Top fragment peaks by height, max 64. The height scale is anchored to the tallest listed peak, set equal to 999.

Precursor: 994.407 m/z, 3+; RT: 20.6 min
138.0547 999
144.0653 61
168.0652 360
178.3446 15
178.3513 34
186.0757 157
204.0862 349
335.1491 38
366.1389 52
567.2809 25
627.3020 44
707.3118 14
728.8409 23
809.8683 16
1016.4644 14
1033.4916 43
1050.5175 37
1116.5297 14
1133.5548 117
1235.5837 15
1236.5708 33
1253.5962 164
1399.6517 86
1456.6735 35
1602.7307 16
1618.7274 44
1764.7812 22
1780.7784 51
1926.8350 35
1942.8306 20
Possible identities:
1) [TMT6plex]-N[Glycan:HexNAc4Hex6Fuc1]ATAEC[Carbamidomethyl]R	0.90
Modified residues: a TMT 6/10/11-plex tag on the N-terminus, an N-glycan of composition HexNAc4Hex6Fuc1 on N1 and carbamidomethylation on C6; Molecular formula: C112[13C]4H194N17[15N]O69S; Source protein: Microfibrillar-associated protein 5 (Mfap5, Q9QZJ6); Location: 70-76; Precursor neutral mass: 2980.199 Da
Peak assignments: ox HexNAc fragment 138.0547; ox HexNAc-2H2O 168.0652; ox HexNAc 204.0862; Y1+ 1253.5962; ox HexNAc-H2O 186.0757; Y1+Fuc+ 1399.6517; ox HexNAc fragment 144.0653; ox HexHexNAc 366.1389; Y4+ 1780.7784; Y3+ 1618.7274; Y1++ 627.3020; y2+ 335.1491; Y0+ 1050.5175; Y2+ 1456.6735; Y2++ 728.8409; Y5+ 1942.8306; Y3++ 809.8683; Y2+Fuc+ 1602.7307; y6+ 707.3118

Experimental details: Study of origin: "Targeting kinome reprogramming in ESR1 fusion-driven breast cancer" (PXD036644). Organisms in this study: Homo sapiens and Mus musculus. The sample: material: patient-derived xenograft tumor; clinical group: ER-positive breast cancer; fraction: 04. Digestion enzyme: trypsin. Data were collected with HCD fragmentation on LTQ Orbitrap.